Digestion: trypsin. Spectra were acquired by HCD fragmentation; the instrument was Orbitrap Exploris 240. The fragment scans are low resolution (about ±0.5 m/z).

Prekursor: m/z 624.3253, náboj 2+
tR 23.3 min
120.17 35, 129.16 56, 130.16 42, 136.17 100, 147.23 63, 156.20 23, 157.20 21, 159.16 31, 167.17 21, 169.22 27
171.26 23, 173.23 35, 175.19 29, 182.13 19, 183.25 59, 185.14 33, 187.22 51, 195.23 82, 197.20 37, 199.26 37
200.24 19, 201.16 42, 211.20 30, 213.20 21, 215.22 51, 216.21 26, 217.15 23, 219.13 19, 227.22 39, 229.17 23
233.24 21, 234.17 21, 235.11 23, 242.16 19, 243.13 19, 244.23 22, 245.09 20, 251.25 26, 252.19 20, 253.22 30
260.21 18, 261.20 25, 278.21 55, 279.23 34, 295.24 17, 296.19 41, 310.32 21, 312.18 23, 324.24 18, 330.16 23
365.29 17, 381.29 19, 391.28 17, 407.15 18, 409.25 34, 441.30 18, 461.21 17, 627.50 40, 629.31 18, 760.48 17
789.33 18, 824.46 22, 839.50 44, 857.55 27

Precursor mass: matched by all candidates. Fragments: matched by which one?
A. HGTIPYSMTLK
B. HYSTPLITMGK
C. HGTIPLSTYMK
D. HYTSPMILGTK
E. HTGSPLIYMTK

Option C, HGTIPLSTYMK. b and y ions matched in the spectrum: 7 for A, 2 for B, 10 for C, 1 for D and 2 for E.

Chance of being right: 99%
Peak identities: 129.16 is y(1)-H2O | 136.17 is Y immonium | 147.23 is y(1) | 167.17 is a(2) | 195.23 is b(2) | 260.21 is y(2)-H2O | 261.20 is y(2)-NH3 | 278.21 is y(2) | 296.19 is b(3) | 381.29 is a(4) | 391.28 is b(4)-H2O | 409.25 is b(4) | 441.30 is y(3) | 629.31 is y(5) | 839.50 is y(7)